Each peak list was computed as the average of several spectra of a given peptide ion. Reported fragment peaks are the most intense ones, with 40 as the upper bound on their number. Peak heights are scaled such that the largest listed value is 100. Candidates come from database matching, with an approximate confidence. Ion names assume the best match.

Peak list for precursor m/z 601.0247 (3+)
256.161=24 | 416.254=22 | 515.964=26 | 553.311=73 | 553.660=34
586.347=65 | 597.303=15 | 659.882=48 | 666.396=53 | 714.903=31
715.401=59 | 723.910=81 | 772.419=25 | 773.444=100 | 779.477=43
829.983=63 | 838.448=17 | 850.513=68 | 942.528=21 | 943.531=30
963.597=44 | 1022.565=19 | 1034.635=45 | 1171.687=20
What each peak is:
y3+	416.254
y4+	553.311
y5+	666.396
y6+	779.477
y7+	850.513
y8+	963.597
y9+	1034.635
y10+	1171.687
y10++	586.347
y11++	659.882
y12++	723.910
y13++	773.444
y13+++	515.964
y14++	829.983
y14+++	553.660
b3+	256.161
b8+	838.448
b10+	1022.565
y12-NH3++	715.401
Matches:
#1 AALVQFHALALLHQIR	0.99
Mods: none | Theoretical neutral mass: 1800.0523 Da | Matched intensity: 88% | Order not fixed by the main ion series: Q14-R16

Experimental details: Organism(s): Zea mays. The fragmentation method was CID.